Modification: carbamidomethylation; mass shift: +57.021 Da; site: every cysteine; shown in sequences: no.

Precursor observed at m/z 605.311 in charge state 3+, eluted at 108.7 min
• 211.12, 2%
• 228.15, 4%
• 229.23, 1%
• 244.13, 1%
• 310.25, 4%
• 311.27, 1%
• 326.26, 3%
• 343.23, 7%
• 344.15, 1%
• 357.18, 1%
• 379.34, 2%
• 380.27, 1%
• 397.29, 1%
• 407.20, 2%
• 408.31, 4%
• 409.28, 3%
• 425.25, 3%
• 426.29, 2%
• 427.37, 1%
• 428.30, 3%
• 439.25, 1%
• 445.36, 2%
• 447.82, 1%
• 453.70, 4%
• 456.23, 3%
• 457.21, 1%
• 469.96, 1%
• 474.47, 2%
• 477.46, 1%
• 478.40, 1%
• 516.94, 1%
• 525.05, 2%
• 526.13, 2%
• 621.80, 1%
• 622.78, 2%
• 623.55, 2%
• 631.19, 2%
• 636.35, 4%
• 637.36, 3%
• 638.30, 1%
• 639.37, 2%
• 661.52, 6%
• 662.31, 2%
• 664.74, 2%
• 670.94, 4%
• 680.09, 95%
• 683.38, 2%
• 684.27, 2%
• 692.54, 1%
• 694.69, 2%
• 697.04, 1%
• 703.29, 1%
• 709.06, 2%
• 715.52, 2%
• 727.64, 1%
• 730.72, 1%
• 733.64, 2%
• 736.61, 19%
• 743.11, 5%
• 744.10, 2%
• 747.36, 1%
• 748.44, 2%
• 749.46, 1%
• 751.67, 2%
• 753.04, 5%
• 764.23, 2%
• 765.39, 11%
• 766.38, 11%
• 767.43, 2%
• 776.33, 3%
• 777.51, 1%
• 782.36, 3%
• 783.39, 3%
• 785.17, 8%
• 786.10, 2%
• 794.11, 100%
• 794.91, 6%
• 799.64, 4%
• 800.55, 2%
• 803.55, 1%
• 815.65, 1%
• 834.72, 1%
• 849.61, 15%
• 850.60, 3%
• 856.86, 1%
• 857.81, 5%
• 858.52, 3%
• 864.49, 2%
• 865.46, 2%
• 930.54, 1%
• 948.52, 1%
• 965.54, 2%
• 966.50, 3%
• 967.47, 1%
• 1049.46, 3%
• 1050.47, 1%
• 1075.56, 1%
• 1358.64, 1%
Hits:
1. VQDIPWGELHTVEYK: very strong, 99%
PTMs: none; Share of listed intensity explained: 55%; Protein match: Penicillin G acylase (Bd2313, Q6MKS0); Location: 618-632; Species: Bdellovibrio bacteriovorus; Precursor neutral mass: 1812.911 Da; Stretches of unproven order: V1-Q2, P5-E8, H10-E13, Y14-K15
Peak annotations:
228.15,b2
310.25,y2
326.26,b3-NH3
343.23,b3
445.36,y7^2
456.23,b4
680.09,y11^2
736.61,y12^2
753.04,b13^2
776.33,y6
777.51,y6 iso1
785.17,y13-H2O^2
794.11,y13^2

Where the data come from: Experimental condition: organism: Bdellovibrio bacteriovorus; material: cells; extract: sucrose gradient top fraction (soluble cytosolic proteins); method: LTQ Orbitrap Velos, CID, 120 min stepped gradient. Peptides were generated by digestion with trypsin. Precursor fragmentation: CID. Fragment m/z values are accurate only to about 0.5.